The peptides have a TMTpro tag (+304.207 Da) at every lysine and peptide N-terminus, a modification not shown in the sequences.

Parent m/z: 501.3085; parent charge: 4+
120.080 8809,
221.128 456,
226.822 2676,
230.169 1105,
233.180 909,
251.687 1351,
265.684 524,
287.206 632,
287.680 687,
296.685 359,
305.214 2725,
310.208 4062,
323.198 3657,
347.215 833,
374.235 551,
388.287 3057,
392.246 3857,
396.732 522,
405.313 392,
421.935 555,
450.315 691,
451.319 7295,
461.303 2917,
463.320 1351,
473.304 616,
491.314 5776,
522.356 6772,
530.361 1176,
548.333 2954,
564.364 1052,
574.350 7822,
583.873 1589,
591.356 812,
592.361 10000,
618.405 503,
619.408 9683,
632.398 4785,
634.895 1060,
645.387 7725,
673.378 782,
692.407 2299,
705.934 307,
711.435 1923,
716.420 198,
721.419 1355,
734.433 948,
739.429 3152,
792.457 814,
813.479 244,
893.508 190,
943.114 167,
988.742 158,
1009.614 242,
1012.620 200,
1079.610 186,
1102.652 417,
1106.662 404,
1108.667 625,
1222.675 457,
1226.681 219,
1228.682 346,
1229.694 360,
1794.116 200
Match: SVTFPKDPAK (confidence 99%)
Calculated mass: 2001.2080 Da | Precursor error: -1.6 ppm | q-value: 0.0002 | Organism: Bdellovibrio bacteriovorus | Measured neutral mass: 2001.205 Da | Order not shown by the fragments: none
Annotation:
| m/z | ion |
|---|---|
| 120.08 | immonium F |
| 305.21 | tag ion |
| 310.21 | y3++ |
| 392.25 | b1 |
| 421.94 | y6+++ |
| 451.32 | y1 |
| 463.32 | a2 |
| 473.30 | b2-H2O |
| 491.31 | b2 |
| 522.36 | y2 |
| 530.36 | PK internal |
| 548.33 | KD internal |
| 564.36 | a3 |
| 574.35 | b3-H2O |
| 583.87 | y5++ |
| 592.36 | b3 |
| 619.41 | y3 |
| 632.40 | y6++ |
| 634.90 | b6++ |
| 645.39 | PKD internal |
| 692.41 | b7++ |
| 705.93 | y7++ |
| 711.44 | a4 |
| 716.42 | y4-H2O |
| 721.42 | b4-H2O |
| 734.43 | y4 |
| 739.43 | b4 |
| 792.46 | FPKD internal |
| 813.48 | PKDPA internal |

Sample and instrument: The sample derives from Bdellovibrio bacteriovorus HD100. The protease here was trypsin. Mass spectrometer used: Orbitrap Fusion Lumos.